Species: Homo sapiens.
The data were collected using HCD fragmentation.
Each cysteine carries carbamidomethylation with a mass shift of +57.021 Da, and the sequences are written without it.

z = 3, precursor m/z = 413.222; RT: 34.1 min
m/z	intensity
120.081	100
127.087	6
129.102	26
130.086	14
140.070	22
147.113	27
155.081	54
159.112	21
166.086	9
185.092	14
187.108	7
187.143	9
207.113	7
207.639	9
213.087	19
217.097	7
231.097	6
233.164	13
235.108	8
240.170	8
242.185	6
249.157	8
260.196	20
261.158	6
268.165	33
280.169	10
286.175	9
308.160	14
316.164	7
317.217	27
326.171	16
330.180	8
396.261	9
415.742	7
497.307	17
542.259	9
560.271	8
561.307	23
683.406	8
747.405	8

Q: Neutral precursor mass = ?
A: Multiplying (m/z − 1.00728) by 3 gives a neutral mass of 1236.644 Da.

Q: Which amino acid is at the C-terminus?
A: K, lysine.

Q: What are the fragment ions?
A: 147.11: y_1 | 260.20: y_2 | 317.22: y_3 | 159.11: y_3++ | 207.64: y_4++ | 561.31: y_5 | 747.41: y_7 | 231.10: b_2 | 129.10: y_1-H2O | 130.09: y_1-NH3 | 242.19: y_2-H2O | 396.26: y_4-H2O | 497.31: y_5-CH4SO | 683.41: y_7-CH4SO | 213.09: b_2-H2O | 326.17: b_3-H2O | 560.27: b_5-H2O | 127.09: int(PG-CO) | 155.08: int(PG) | 187.11: int(SV) | 207.11: int(FS-CO) | 217.10: int(FS-H2O) | 233.16: int(LF-CO) | 235.11: int(FS) | 261.16: int(LF) | 268.17: int(PGL) | 120.08: imm(F)

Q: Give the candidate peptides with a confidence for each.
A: ETLFSVM(ox)PGLK
ID confidence: 99%
Runners-up: none

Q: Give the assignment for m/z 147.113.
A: The signal at m/z 147.113 is annotated y_1: the last residue (K), charge 1+.

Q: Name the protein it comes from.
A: Inter-alpha-trypsin inhibitor heavy chain H4 (ITIH4, Q14624), residues 816 to 826.

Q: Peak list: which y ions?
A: y1, y2, y3, y4, y5 and y7.